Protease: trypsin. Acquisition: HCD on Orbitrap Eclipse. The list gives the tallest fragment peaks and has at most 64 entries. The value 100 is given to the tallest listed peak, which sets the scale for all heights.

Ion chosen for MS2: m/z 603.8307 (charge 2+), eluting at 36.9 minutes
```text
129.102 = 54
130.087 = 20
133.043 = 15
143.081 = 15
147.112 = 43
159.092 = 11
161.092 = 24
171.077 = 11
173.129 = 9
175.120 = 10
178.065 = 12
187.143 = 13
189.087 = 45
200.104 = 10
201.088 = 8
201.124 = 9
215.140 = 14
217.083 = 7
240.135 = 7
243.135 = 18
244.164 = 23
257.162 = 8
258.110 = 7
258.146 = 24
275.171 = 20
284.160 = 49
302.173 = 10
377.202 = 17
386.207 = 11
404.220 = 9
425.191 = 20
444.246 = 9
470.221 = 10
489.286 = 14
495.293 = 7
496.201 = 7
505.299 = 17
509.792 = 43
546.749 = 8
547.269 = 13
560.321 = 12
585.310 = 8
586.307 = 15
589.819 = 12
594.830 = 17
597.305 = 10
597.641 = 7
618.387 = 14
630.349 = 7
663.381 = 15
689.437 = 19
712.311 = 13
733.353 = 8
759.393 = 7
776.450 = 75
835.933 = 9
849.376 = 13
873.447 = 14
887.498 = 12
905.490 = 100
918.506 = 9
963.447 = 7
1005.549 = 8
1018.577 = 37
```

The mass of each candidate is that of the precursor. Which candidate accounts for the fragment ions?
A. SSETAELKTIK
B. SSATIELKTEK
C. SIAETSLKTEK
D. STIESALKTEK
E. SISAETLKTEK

Answer: D, STIESALKTEK.

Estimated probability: 99%
Assignments: y1-18 at 129.10, y1-17 at 130.09, y1 at 147.11, a2 at 161.09, b2-18 at 171.08, int TI-28 at 187.14, b2 at 189.09, int TI at 215.14, int ES at 217.08, int IE at 243.14, y2-18 at 258.15, b3-18 at 284.16, b3 at 302.17, y3 at 377.20, y8-18^2 at 444.25, y4 at 505.30, y9^2 at 509.79, y10^2 at 560.32, p-18^2 at 594.83, y5 at 618.39, y7 at 776.45, y8-18 at 887.50, y8 at 905.49, y9 at 1018.58